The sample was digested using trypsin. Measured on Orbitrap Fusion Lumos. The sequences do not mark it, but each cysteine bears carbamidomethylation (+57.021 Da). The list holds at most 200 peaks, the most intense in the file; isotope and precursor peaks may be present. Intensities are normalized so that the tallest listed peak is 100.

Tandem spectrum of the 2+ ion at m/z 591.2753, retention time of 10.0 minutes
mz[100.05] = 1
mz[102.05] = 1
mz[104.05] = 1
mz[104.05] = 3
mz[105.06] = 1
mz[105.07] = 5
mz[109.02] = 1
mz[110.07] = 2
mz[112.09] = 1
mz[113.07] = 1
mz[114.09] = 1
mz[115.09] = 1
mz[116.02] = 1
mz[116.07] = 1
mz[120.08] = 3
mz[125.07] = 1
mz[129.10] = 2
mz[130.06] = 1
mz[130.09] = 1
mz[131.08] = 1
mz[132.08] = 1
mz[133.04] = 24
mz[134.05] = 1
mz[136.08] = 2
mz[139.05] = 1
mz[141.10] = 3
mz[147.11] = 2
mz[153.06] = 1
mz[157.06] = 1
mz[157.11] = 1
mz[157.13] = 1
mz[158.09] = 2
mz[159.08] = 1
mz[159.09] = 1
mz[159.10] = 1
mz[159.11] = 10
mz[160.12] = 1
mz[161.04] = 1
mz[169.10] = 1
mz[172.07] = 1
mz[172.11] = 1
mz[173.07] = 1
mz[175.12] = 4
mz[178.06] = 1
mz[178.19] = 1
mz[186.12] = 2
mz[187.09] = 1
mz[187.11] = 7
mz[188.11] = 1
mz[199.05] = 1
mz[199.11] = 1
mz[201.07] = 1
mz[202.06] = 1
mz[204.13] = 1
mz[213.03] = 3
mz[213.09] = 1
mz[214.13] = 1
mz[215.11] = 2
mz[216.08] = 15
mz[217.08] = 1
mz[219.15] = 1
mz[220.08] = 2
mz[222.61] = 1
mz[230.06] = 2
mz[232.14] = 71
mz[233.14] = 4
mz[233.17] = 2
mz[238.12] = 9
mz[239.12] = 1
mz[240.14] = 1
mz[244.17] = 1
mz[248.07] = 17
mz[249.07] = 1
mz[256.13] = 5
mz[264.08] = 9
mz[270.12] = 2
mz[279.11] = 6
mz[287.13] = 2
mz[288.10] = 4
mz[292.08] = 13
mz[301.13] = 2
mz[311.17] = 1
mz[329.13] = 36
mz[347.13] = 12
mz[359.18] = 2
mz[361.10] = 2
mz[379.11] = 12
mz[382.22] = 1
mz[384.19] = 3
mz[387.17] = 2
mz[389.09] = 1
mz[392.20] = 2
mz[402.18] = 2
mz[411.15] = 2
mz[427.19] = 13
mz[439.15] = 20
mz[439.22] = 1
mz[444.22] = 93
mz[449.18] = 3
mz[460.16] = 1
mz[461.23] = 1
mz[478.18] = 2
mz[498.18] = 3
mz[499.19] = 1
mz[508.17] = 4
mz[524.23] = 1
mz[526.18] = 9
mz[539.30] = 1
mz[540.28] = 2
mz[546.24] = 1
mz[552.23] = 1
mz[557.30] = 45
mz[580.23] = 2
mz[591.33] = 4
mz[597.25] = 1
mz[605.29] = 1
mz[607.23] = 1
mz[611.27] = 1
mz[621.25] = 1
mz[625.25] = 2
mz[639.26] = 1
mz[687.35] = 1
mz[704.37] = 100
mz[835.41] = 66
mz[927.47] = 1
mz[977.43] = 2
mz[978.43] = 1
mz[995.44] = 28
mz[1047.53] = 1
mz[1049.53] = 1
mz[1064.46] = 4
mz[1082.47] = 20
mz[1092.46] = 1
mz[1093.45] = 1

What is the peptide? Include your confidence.
VSCMFIPDGR
Probability: 0.99

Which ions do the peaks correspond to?
- 704.37: y6
- 444.22: y4
- 232.14: y2
- 835.41: y7
- 557.30: y5
- 329.13: b3-H2O
- 995.44: y8
- 133.04: imm. C(cam)
- 439.15: internal CMF
- 1082.47: y9
- 248.07: internal SC
- 427.19: y4-NH3
- 292.08: internal CM
- 347.13: b3
- 379.11: internal SCM
- 159.11: a2
- 264.08: internal CM-CO
- 526.18: internal SCMF
- 187.11: b2
- 279.11: internal MF
- 1064.46: y9-H2O
- 175.12: y1
- 233.14: y2 iso1
- 104.05: imm. M
- 120.08: imm. F
- 361.10: internal SCM-H2O
- 977.43: y8-H2O
- 220.08: internal SC-CO
- 215.11: y2-NH3
- 478.18: b4
- 392.20: internal MFI
- 625.25: b5
- 158.09: y1-NH3
- 230.06: internal SC-H2O
- 597.25: a5
- 607.23: b5-H2O
- 213.09: internal PD
- 552.23: internal CMFI
- 157.11: y1-H2O
- 460.16: b4-H2O
- 112.09: imm. R-NH3
- 160.12: a2 iso1
- 134.05: imm. C(cam) iso1
- 978.43: y8-H2O iso1
- 687.35: y6-NH3
- 249.07: internal SC iso1
- 539.30: y5-H2O
- 214.13: y2-H2O
- 169.10: b2-H2O
- 188.11: b2 iso1

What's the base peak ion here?
The signal at m/z 704.37 corresponds to y6, namely the last 6 residues (FIPDGR), charge 1+.